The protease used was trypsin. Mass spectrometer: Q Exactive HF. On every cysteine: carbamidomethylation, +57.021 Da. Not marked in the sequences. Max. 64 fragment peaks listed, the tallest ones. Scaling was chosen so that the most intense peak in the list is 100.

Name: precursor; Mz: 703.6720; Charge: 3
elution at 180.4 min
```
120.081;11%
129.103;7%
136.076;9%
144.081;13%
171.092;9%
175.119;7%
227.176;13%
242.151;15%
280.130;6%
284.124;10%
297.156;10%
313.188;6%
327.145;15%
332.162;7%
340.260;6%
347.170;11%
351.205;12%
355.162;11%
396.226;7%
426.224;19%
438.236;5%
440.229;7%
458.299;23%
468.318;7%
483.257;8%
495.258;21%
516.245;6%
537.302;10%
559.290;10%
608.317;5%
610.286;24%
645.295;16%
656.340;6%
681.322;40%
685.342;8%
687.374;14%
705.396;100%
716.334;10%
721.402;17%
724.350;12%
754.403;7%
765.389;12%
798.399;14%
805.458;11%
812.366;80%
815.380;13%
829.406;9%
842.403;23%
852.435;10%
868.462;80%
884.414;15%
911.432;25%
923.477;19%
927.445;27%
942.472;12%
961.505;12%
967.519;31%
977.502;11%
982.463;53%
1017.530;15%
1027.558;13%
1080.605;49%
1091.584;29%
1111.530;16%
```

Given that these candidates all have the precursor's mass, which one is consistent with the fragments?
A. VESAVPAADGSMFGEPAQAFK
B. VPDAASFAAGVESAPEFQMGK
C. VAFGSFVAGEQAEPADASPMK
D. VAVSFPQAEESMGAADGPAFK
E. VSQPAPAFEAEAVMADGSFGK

VSQPAPAFEAEAVMADGSFGK, listed as E. b and y ions matched: 1 for A, 0 for B, 0 for C, 0 for D and 11 for E.

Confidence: 0.99
Labelled peaks:
y8: 812.366
y10: 982.463
y7: 681.322
b9: 927.445
y9: 911.432
y6: 610.286
y5: 495.258
y11: 1111.530
PAFEAE internal: 645.295
y3: 351.205
imm F: 120.081
b3-H2O: 297.156
b5: 483.257
y1-H2O: 129.103
y7-H2O++: 332.162
PAFEA internal: 516.245
y4: 438.236